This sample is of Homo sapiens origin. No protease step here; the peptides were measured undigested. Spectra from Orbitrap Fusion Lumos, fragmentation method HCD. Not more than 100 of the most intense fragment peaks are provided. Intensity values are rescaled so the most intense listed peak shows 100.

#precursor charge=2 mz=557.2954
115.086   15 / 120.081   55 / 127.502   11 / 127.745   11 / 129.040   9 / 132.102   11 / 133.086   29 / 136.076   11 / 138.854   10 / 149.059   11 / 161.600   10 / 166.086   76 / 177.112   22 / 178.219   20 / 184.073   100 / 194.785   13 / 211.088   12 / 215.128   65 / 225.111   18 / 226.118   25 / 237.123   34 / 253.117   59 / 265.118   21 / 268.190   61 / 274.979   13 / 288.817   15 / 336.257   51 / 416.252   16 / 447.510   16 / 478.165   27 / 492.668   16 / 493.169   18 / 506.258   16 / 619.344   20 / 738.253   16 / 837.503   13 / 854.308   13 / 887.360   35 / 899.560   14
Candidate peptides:
1) TYIQILESF: firm, 99%
PTMs: none; Intensity explained: 29%; Bond coverage: 5 of 8; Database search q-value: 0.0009; Source protein: Fanconi anemia group M protein (FANCM, Q8IYD8); Taxon: Homo sapiens; Observed mass: 1112.576 Da; Residues the ladder does not order: T1-Y2, I3-Q4, L6-E7
Interpreted peaks:
166.086 y1
253.117 y2
120.081 immonium F
237.123 a2
265.118 b2
619.344 b5
506.258 b4
136.076 immonium Y